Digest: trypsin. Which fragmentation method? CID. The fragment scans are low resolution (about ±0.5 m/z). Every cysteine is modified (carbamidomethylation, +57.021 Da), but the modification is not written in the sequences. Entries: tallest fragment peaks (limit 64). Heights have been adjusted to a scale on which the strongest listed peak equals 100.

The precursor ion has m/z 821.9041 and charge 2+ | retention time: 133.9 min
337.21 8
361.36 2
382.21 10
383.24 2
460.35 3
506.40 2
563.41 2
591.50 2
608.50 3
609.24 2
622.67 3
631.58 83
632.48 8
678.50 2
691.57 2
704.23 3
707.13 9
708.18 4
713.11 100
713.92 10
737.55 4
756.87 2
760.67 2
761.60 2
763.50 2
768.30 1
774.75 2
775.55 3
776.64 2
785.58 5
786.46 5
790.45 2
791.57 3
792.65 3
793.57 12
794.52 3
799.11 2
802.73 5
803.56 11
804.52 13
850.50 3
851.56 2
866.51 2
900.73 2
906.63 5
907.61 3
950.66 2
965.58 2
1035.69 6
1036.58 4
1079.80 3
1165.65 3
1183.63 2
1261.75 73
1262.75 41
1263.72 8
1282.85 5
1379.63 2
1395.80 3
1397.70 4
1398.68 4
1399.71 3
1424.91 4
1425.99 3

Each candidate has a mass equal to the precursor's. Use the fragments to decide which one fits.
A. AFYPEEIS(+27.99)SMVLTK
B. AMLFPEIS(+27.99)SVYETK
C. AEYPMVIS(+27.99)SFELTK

A

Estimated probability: 85%
Labelled peaks: 361.36 -> y3; 382.21 -> b3; 383.24 -> b3 isotope; 460.35 -> y4; 591.50 -> y5; 608.50 -> b5; 631.58 -> y11^2+; 678.50 -> y6; 713.11 -> y12^2+; 737.55 -> b6; 775.55 -> y7-H2O; 793.57 -> y7; 794.52 -> y7 isotope; 850.50 -> b7; 906.63 -> y8; 907.61 -> y8 isotope; 965.58 -> b8; 1035.69 -> y9; 1036.58 -> y9 isotope; 1165.65 -> b10-H2O; 1183.63 -> b10; 1261.75 -> y11; 1262.75 -> y11 isotope; 1282.85 -> b11; 1395.80 -> b12; 1424.91 -> y12; 1425.99 -> y12 isotope